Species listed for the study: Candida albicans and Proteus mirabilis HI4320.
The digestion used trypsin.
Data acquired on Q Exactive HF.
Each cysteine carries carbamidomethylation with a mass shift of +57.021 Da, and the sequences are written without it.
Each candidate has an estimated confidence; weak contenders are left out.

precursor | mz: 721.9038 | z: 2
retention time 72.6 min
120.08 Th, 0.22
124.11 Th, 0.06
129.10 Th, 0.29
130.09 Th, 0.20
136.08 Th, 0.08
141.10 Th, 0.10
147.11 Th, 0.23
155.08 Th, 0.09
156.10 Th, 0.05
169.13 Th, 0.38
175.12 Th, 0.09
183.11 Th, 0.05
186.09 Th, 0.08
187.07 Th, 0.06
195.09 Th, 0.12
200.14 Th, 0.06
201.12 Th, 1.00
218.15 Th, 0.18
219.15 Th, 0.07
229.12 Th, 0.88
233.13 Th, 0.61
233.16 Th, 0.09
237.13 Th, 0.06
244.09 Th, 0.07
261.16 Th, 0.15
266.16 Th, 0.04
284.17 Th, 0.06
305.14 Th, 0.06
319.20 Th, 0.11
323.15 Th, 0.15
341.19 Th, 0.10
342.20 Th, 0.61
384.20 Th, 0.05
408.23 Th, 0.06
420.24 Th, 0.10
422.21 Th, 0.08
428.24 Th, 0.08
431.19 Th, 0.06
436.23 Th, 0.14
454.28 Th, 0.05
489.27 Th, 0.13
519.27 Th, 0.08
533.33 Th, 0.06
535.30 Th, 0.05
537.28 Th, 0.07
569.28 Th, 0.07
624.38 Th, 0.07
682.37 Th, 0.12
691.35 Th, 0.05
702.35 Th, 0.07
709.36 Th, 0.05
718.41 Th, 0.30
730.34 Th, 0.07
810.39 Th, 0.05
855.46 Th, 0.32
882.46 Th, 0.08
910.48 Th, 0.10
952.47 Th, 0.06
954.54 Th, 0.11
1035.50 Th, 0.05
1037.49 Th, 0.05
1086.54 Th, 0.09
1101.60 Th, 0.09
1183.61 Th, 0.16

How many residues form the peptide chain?
A total of 13 residues.

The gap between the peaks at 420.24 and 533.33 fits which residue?
The residue matching the gap of 113.09 is leucine or isoleucine (L/I), residue mass 113.08.

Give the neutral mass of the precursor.
A neutral mass of 1441.793 Da follows from (m/z − 1.00728) × 2.

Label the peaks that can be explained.
147.11 [y1 +K], 218.15 [y2 +A], 319.20 [y3 +T], 420.24 [y4 +T], 533.33 [y5 +I], 718.41 [y7 +GQ], 855.46 [y8 +H], 428.24 [y8²⁺], 954.54 [y9 +V], 1101.60 [y10 +F], 229.12 [b2 +DI], 342.20 [b3 +L], 489.27 [b4 +F], 910.48 [b8], 129.10 [y1-H2O], 130.09 [y1-NH3], 200.14 [y2-H2O], 201.12 [a2], 186.09 [int(GQ)], 195.09 [int(HG)], 233.16 [int(LF-CO)], 237.13 [int(VH)], 261.16 [int(LF)], 323.15 [int(HGQ)], 384.20 [int(FVH)], 422.21 [int(VHGQ)], 436.23 [int(HGQI)], 120.08 [immonium F]

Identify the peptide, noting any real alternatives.
DILFVHGQITTAK
Estimated confidence: 99%
Probably mixed in: M[Oxidation]IPGFEEGLIGHK/2 at m/z 722.37, with 284.17 [y2], 341.19 [y3], 454.28 [y4], 624.38 [y6], 882.46 [y8], 1183.61 [y11]